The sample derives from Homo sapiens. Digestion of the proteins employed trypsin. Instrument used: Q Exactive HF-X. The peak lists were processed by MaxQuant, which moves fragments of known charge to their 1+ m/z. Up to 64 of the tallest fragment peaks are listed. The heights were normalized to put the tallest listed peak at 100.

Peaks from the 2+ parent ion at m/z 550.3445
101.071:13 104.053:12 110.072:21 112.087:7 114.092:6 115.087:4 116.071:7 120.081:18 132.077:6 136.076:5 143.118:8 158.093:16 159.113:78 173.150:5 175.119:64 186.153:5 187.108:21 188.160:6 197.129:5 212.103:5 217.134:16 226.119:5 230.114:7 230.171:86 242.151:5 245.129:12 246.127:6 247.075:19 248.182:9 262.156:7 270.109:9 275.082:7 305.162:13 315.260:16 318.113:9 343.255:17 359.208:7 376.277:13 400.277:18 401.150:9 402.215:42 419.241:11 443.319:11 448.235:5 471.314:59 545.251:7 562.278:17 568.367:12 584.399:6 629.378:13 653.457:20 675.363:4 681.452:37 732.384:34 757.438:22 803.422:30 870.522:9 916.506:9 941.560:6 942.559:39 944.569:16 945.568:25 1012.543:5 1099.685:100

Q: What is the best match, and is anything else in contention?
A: {"(tmt)-LGAPLPFR": "95%"}

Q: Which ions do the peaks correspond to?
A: [(1099.69, "prec"), (230.17, "whole tag"), (175.12, "y1"), (471.31, "b3"), (402.22, "y3-NH3"), (681.45, "b5"), (757.44, "y7"), (653.46, "a5"), (120.08, "Imm-F"), (400.28, "b2"), (343.26, "b1"), (315.26, "a1"), (158.09, "y1-NH3"), (629.38, "y5"), (305.16, "y2-NH3"), (568.37, "b4"), (443.32, "a3"), (419.24, "y3"), (112.09, "Imm-R-NH3"), (226.12, "GAP internal")]

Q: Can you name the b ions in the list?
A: b1, b2, b3, b4 and b5.